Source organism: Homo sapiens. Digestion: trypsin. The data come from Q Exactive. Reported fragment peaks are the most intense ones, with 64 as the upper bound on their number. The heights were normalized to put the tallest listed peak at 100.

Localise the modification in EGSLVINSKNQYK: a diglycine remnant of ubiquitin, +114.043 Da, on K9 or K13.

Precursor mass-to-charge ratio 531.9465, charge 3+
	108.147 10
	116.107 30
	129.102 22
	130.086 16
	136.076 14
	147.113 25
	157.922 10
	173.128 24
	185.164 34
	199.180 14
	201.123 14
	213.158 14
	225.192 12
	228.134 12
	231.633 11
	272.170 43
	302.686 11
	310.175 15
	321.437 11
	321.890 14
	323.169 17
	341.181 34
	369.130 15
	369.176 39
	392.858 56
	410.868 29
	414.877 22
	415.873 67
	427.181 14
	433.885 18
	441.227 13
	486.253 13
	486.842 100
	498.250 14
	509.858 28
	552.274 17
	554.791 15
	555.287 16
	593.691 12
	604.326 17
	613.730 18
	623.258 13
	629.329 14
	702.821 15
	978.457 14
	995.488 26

What is seen for y1 at 147.113 and y2 at 310.175 fits K9 and does not fit K13. So it is K9: EGSLVINSK[GG]NQYK.

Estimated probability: 99%
Fragment annotation:
y1-H2O 129.102
y1-NH3 130.086
imm. Y 136.076
y1 147.113
y2 310.175
b4-H2O 369.176
y6^2 441.227
b5 486.253
y7^2 498.250
y4 552.274
y8^2 554.791
y9^2 604.326
y7-NH3 978.457
y7 995.488